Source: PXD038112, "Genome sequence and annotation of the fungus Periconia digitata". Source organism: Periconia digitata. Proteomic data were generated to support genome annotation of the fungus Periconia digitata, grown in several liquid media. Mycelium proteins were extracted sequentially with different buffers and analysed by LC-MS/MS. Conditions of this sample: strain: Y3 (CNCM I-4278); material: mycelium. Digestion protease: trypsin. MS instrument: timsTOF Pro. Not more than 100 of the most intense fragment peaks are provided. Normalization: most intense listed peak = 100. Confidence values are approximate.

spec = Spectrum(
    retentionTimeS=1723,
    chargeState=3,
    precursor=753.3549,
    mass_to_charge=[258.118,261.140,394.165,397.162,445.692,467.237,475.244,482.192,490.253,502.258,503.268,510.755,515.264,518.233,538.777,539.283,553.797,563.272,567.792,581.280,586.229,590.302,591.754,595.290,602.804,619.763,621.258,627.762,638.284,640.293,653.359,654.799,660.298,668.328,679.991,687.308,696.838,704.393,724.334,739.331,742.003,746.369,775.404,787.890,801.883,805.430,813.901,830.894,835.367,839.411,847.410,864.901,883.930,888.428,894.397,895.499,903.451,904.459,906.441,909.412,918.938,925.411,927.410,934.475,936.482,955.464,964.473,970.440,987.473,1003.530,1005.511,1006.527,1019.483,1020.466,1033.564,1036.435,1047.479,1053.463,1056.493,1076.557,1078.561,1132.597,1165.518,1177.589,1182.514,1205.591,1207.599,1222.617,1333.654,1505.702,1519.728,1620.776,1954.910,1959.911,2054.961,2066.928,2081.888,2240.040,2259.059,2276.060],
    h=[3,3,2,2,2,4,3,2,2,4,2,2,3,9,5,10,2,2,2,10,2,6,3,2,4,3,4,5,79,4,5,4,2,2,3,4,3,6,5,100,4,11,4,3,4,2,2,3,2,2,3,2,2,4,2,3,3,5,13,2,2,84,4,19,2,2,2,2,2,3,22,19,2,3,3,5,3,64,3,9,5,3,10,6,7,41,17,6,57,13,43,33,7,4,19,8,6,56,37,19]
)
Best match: AMVEVHGPIAAEQWTGNYER
Est. probability: 99%
PTMs: none
Elemental formula: C99H148N28O31S
Calculated mass: 2257.0586 Da
Explained intensity: 60%
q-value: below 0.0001
Protein: Amine oxidase domain-containing protein (PDIGIT_LOCUS4930, A0A9W4XT58)
Location: 570-589
Observed mass: 2257.043 Da
Order taken from the database: A1-V5, H6-G7, P8-I9, N17-Y18, E19-R20
Annotation: 503.268 (b10^2) | 518.233 (y8-H2O^2) | 538.777 (b11^2) | 591.754 (y9^2) | 621.258 (y5-NH3) | 638.284 (y5) | 724.334 (b7) | 739.331 (y6) | 801.883 (b15-H2O^2) | 830.894 (b16-NH3^2) | 839.411 (b16^2) | 864.901 (y15^2) | 925.411 (y7) | 934.475 (b9) | 970.440 (y17-NH3^2) | 1005.511 (b10) | 1019.483 (y18-H2O^2) | 1036.435 (y8-NH3) | 1053.463 (y8) | 1076.557 (b11) | 1177.589 (a12) | 1182.514 (y9) | 1205.591 (b12) | 1333.654 (b13) | 1519.728 (b14) | 1620.776 (b15) | 1954.910 (b18) | 2066.928 (b19-NH3)